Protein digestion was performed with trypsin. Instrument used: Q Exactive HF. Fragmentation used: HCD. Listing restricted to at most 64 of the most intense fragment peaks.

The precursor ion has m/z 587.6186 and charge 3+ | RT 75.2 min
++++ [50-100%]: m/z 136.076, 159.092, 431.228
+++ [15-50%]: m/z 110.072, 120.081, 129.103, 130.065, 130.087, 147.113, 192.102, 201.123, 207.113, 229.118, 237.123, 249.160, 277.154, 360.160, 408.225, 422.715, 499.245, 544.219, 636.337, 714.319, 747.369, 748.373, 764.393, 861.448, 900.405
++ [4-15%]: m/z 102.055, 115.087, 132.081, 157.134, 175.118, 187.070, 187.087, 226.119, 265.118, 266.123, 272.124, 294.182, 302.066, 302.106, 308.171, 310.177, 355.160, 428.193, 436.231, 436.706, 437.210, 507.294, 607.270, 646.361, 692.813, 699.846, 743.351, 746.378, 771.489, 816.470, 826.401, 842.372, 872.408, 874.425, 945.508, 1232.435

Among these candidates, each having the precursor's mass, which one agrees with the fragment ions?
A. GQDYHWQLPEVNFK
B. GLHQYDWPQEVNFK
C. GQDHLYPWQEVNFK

Option B.

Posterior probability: 0.99
Assignments: 147.113: y1 | 294.182: y2 | 408.225: y3 | 507.294: y4 | 636.337: y5 | 764.393: y6 | 861.448: y7 | 431.228: y7(2+) | 308.171: b3 | 436.231: b4 | 714.319: b6 | 900.405: b7 | 129.103: y1-H2O | 130.087: y1-NH3 | 277.154: y2-NH3 | 746.378: y6-H2O | 747.369: y6-NH3 | 422.715: y7-NH3(2+) | 872.408: a7 | 201.123: internal EV-CO | 226.119: internal PQ | 229.118: internal EV | 266.123: internal HQ | 355.160: internal PQE | 544.219: internal HQYD | 102.055: imm E | 110.072: imm H | 120.081: imm F | 136.076: imm Y | 159.092: imm W